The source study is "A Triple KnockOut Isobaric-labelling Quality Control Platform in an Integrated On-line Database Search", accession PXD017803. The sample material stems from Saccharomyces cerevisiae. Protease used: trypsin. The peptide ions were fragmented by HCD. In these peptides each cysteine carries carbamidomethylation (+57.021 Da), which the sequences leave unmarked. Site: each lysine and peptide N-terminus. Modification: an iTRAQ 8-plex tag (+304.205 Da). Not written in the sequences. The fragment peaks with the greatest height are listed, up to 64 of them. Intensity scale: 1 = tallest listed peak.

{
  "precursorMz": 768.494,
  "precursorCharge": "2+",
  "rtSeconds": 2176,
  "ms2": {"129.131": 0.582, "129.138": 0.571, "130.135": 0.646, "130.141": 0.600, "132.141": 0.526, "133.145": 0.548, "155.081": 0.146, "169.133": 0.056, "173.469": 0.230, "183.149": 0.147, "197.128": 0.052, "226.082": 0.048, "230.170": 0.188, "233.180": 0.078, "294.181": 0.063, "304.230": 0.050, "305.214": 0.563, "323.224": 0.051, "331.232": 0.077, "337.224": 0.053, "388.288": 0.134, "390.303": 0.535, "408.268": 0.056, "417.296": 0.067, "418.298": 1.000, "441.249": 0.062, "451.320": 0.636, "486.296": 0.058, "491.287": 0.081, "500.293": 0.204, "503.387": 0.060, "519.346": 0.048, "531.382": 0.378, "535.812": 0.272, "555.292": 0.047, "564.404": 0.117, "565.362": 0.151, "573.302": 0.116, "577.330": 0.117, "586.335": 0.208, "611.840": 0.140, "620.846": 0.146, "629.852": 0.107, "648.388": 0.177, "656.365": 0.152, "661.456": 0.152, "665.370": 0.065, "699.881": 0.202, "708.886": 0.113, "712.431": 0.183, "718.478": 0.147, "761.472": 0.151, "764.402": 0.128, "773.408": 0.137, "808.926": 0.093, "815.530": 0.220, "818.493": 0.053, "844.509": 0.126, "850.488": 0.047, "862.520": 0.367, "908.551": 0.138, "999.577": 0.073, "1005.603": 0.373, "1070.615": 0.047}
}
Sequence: ILPPVFNK
Chance of being right: 0.99
Mods: only the fixed ones
Formula: C60[13C]14H122N16[15N]2O16
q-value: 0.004
Protein's organism: Saccharomyces cerevisiae
Order not fixed by the main ion series: P4-V5
Annotated peaks: 294.181 -> internal PPV, 305.214 -> whole tag, 390.303 -> a1, 418.298 -> b1, 441.249 -> internal PPVF, 451.320 -> y1, 503.387 -> a2, 531.382 -> b2, 555.292 -> internal PPVFN, 565.362 -> y2, 712.431 -> y3, 908.551 -> y5, 1005.603 -> y6